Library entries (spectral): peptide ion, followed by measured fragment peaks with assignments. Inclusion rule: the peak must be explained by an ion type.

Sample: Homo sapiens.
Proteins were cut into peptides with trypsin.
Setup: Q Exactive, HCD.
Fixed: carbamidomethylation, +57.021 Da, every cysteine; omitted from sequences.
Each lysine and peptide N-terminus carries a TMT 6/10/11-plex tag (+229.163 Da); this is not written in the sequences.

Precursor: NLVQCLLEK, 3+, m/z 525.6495
133.043 194 imm C(cam)
228.135 58 internal-VQ
230.170 621 intact tag
246.127 78 internal-CL-CO
274.122 69 internal-CL
344.213 325 b1
376.276 951 y1
429.303 177 a2
457.298 937 b2
487.308 161 y2-H2O
505.319 999 y2
528.373 54 a3
556.366 749 b3
618.403 545 y3
656.430 62 a4
684.425 398 b4
731.487 122 y4
816.461 106 a5
844.456 200 b5
891.517 44 y5
Certainty: 99%

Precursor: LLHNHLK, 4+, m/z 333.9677
223.155 41 internal-LH-CO
224.114 94 internal-HN-CO
230.170 999 intact tag
245.182 11 y2++
251.150 36 internal-LH
252.109 228 internal-HN
293.178 14 y5+++
297.202 92 b3++
313.713 34 y3++
315.259 342 a1
343.254 666 b1
354.224 95 b4++
359.249 14 y1-NH3
362.221 34 y4-NH3++
365.193 17 internal-LHN
370.733 17 y4++
376.275 962 y1
422.751 35 b5++
428.343 69 a2
430.750 18 y5-NH3++
439.263 27 y5++
456.338 454 b2
489.359 265 y2
565.402 67 a3
593.398 178 b3
626.418 59 y3
679.447 68 a4
707.439 154 b4
740.460 31 y4
Certainty: 99%